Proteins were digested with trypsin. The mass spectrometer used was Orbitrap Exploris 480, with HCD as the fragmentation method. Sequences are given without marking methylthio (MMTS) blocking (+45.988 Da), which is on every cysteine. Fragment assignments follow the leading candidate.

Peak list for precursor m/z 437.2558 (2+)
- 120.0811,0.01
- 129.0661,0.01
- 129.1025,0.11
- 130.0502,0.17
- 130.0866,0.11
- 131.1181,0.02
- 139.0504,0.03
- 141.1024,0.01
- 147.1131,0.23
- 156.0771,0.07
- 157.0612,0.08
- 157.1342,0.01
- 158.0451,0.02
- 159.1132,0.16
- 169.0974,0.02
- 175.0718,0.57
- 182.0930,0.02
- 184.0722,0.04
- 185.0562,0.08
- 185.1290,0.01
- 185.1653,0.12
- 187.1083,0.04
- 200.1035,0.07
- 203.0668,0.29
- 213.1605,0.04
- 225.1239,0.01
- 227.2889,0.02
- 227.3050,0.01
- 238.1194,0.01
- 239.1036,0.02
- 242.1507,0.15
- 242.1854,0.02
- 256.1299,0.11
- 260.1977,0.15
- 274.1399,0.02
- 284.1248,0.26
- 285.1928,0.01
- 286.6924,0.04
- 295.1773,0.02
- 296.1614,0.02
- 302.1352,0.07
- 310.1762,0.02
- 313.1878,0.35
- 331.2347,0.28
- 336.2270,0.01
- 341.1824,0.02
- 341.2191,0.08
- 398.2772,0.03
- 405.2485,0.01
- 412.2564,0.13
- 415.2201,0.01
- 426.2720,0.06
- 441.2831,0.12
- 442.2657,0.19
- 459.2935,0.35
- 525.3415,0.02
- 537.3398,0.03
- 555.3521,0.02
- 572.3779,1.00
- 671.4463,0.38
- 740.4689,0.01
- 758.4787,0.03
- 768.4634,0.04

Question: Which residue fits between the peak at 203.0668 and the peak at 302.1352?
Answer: The distance between the peaks is 99.0684, which fits the residue mass of valine (V), 99.0684.

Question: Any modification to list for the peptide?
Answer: Negative.

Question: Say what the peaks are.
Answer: 129.1025 [y1-H2O+] | 130.0866 [y1-NH3+] | 147.1131 [y1+] | 157.1342 [int AL-CO] | 159.1132 [int SV-CO] | 169.0974 [int SV-H2O] | 175.0718 [a2+] | 185.0562 [b2-H2O+] | 185.1290 [int AL] | 185.1653 [int VI-CO] | 187.1083 [int SV] | 200.1035 [int QA] | 203.0668 [b2+] | 213.1605 [int VI] | 242.1507 [int IQ] | 242.1854 [y2-H2O+] | 260.1977 [y2+] | 274.1399 [a3+] | 284.1248 [b3-H2O+] | 286.6924 [y5++] | 302.1352 [b3+] | 313.1878 [int IQA] | 331.2347 [y3+] | 336.2270 [y6++] | 341.2191 [int VIQ] | 412.2564 [int VIQA] | 415.2201 [b4+] | 426.2720 [int IQAL] | 441.2831 [y4-H2O+] | 442.2657 [y4-NH3+] | 459.2935 [y4+] | 555.3521 [y5-NH3+] | 572.3779 [y5+] | 671.4463 [y6+] | 740.4689 [y7-H2O+] | 758.4787 [y7+]

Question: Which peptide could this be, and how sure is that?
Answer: DSVIQALK (confident)

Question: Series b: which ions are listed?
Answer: b2, b3 and b4.